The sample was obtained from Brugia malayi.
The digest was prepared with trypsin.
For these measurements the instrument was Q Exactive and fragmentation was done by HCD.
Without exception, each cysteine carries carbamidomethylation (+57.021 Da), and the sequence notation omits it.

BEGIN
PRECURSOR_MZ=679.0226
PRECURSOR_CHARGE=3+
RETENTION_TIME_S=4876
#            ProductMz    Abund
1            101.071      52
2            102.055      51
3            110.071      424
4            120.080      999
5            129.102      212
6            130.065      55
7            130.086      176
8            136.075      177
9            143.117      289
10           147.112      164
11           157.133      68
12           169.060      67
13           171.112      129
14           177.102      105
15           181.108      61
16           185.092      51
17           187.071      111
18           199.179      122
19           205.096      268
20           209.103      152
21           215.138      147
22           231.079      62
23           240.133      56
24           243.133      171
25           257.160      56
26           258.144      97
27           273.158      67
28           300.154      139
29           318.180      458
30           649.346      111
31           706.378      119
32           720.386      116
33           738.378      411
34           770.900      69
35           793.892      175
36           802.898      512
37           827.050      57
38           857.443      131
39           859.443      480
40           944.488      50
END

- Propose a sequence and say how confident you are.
  FGIIEGLM(+15.99)TTVHATTATQK 99%

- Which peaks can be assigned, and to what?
  y1 147.11, y6 649.35, y7 720.39, y8 857.44, y14++ 738.38, y15++ 802.90, y16++ 859.44, y18++ 944.49, b2 205.10, b3 318.18, y1-H2O 129.10, y1-NH3 130.09, y2-H2O 257.16, y2-NH3 258.14, y14-CH4SO++ 706.38, y15-CH4SO++ 770.90, y15-H2O++ 793.89, a2 177.10, internal-GI-CO 143.12, internal-EG-H2O 169.06, internal-GI 171.11, internal-HA-CO 181.11, internal-EG 187.07, internal-HA 209.10, internal-IE-CO 215.14, internal-IE 243.13, internal-IEG 300.15, immonium Q 101.07, immonium E 102.06, immonium H 110.07, immonium F 120.08